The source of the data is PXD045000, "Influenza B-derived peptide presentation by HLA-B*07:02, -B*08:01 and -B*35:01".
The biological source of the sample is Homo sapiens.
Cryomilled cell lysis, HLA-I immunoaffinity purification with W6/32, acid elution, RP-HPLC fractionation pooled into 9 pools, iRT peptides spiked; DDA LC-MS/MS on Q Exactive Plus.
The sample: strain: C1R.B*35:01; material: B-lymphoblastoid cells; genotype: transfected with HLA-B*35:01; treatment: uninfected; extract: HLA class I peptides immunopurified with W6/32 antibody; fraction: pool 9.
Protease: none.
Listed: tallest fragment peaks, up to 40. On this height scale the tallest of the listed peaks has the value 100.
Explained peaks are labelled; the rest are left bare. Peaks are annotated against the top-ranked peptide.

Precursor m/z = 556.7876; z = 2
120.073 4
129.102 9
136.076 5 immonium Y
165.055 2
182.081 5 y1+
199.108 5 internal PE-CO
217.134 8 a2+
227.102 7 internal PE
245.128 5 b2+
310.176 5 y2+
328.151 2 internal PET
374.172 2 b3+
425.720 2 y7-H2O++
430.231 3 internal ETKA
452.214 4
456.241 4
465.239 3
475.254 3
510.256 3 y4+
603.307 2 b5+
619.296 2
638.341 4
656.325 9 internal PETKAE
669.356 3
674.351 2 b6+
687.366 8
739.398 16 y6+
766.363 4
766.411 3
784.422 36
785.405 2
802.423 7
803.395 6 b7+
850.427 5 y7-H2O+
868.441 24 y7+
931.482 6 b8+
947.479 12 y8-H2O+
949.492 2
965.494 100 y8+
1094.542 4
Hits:
  FPETKAEKY (prob. 99%)
Modified residues: none | Formula: C52H77N11O16 | Precursor mass error: +5.1 ppm | Intensity explained: 70% | Bonds covered: 7 of 8 | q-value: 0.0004 | Source protein: 1-phosphatidylinositol 4,5-bisphosphate phosphodiesterase gamma-1 (PLCG1, P19174) | Position in protein: 983-991 | Taxon: Homo sapiens | Neutral mass: 1111.561 Da | Order not fixed by the main ion series: T4-K5